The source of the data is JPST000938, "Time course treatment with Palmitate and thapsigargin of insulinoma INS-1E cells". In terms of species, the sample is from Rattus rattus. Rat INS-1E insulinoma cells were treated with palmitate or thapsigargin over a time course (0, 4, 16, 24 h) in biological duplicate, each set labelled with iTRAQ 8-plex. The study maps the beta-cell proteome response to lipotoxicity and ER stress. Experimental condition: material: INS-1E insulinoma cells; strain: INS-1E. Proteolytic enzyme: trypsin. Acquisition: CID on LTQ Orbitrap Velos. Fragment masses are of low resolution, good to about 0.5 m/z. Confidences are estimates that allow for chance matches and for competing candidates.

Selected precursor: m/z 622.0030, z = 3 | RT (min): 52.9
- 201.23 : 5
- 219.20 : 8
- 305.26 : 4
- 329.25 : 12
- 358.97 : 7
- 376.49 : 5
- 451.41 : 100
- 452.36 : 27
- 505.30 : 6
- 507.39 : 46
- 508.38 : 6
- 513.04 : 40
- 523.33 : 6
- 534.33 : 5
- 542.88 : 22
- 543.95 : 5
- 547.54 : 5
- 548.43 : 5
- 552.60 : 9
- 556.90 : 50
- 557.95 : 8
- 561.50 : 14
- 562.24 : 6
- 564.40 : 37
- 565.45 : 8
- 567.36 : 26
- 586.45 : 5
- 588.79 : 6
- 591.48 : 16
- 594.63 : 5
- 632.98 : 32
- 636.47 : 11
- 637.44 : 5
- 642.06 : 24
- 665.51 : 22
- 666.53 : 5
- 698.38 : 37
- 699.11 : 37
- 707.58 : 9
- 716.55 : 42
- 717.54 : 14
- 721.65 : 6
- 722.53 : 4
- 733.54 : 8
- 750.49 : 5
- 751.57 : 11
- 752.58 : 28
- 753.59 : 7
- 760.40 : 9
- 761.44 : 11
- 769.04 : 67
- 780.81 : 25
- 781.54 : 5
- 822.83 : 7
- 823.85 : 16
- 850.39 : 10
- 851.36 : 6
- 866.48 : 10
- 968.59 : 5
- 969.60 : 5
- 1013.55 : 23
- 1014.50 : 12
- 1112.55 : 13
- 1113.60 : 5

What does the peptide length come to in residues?
Peptide length = 11 residues.

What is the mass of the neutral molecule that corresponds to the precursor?
1862.987 Da, found by subtracting 1.00728 from the m/z and multiplying the difference by 3.

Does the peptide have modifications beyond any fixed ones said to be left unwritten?
Modified: yes (an iTRAQ 8-plex tag on the N-terminus, oxidation on M1, oxidation on M6 and an iTRAQ 8-plex tag on K11).

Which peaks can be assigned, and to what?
{"451.41": "y(1) +K(itraq8)", "564.40": "y(2) +L", "665.51": "y(3) +T", "752.58": "y(4) +S", "523.33": "b(2) +(itraq8)-M(ox)A", "636.47": "b(3) +L", "751.57": "b(4) +D", "866.48": "b(5) +D", "1013.55": "b(6) +M(ox)", "507.39": "b(6)^2", "1112.55": "b(7) +V", "556.90": "b(7)^2", "707.58": "b(10)^2 +STL", "547.54": "y(2)-NH3", "505.30": "b(2)-H2O", "733.54": "b(4)-H2O", "591.48": "b(8)-H2O^2", "642.06": "b(9)-H2O^2", "698.38": "b(10)-H2O^2", "565.45": "y(2) M+1", "637.44": "b(3) M+1", "666.53": "y(3) M+1", "753.59": "y(4) M+1", "1014.50": "b(6) M+1"}

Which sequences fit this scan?
(itraq8)-M(ox)ALDDM(ox)VSTLK(itraq8)
Posterior probability: 0.99
Competing matches: n/a

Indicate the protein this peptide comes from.
T-complex protein 1 subunit gamma (Cct3, Q6P502, Rattus norvegicus), residues 128 to 138.

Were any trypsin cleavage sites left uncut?
Missed sites: 0.

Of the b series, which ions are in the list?
b2, b3, b4, b5, b6, b7 and b10.